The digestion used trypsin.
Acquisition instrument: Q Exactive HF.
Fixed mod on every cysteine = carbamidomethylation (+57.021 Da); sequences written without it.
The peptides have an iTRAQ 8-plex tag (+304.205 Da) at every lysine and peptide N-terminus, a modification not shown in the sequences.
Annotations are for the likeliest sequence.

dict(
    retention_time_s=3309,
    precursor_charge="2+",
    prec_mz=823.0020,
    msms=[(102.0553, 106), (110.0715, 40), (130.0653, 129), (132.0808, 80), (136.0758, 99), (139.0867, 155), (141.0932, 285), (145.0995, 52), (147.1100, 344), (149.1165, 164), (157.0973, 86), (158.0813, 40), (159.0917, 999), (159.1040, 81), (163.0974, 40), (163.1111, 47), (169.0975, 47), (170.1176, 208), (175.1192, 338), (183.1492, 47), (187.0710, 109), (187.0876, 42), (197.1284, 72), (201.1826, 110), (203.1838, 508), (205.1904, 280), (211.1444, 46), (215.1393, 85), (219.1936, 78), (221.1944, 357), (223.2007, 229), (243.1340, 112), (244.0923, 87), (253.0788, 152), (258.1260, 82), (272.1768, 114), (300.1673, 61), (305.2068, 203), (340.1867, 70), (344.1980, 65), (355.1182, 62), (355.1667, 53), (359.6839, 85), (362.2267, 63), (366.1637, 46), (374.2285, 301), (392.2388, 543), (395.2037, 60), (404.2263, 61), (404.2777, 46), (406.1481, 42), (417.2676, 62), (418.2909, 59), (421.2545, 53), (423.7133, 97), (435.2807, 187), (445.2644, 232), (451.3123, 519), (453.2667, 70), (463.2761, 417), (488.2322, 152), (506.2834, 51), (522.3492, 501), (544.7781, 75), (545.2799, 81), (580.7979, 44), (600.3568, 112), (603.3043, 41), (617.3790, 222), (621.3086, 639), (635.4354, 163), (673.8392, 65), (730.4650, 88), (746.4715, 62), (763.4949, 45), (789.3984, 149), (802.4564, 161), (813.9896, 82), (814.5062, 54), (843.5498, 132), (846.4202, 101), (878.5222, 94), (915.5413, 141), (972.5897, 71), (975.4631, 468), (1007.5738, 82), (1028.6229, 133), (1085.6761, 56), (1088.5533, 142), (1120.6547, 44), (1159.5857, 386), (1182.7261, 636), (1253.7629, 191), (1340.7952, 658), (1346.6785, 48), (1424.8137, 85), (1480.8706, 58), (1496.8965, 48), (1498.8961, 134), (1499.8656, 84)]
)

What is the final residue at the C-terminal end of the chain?
R = arginine.

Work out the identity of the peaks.
175.1192 -> y1, 421.2545 -> y3, 617.3790 -> y5, 730.4650 -> y6, 843.5498 -> y7, 972.5897 -> y8, 1085.6761 -> y9, 1182.7261 -> y10, 1253.7629 -> y11, 392.2388 -> b1, 463.2761 -> b2, 802.4564 -> b5, 915.5413 -> b6, 1028.6229 -> b7, 404.2263 -> y3-NH3, 600.3568 -> y5-NH3, 445.2644 -> b2-H2O, 435.2807 -> a2, 813.9896 -> precursor-H2O²⁺, 340.1867 -> int. PLE, 344.1980 -> int. PVF, 102.0553 -> imm. E

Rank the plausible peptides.
SAPLEIIPVFVR (99%)

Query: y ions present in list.
y1, y3, y5, y6, y7, y8, y9, y10 and y11.

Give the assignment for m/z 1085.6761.
You are looking at y9 at m/z 1085.6761, which corresponds to the last 9 residues (LEIIPVFVR), charge 1+.